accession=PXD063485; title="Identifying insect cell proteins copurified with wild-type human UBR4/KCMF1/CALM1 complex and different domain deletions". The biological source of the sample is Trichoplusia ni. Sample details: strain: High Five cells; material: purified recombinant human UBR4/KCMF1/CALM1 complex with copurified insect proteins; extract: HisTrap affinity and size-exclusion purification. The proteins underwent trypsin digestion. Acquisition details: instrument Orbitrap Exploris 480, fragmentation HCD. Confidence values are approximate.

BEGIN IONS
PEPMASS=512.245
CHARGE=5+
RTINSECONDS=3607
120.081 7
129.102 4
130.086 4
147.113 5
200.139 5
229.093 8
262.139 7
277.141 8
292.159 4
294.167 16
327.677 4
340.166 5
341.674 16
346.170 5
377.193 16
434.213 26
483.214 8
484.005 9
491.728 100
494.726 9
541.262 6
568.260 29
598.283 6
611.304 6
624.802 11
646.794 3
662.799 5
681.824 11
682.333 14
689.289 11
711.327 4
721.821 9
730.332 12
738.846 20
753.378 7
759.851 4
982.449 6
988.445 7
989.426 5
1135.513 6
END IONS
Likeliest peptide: HRPGYAANDVNNLFC[+57.0215]LRC[+57.0215]HDK, 99%
Modifications: carbamidomethylation on C15 and carbamidomethylation on C18 | Explained intensity: 81% | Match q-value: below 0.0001 | Organism: Trichoplusia ni | Neutral mass: 2556.189 Da | Residues whose order the peaks leave open: H1-R2, P3-Y5, C15-H19
Marked peaks: 120.081: immonium F; 129.102: y1-H2O; 130.086: y1-NH3; 147.113: y1; 229.093: int. NN; 262.139: y2; 277.141: b2-NH3; 294.167: b2; 341.674: b6++; 377.193: b7++; 434.213: b8++; 483.214: b9-NH3++; 491.728: b9++; 494.726: y7++; 541.262: b10++; 568.260: y8++; 598.283: b11++; 611.304: b5; 624.802: y9++; 646.794: b12-NH3++; 681.824: y10++; 730.332: y11-NH3++; 738.846: y11++; 753.378: b7; 982.449: b9; 988.445: y7; 1135.513: y8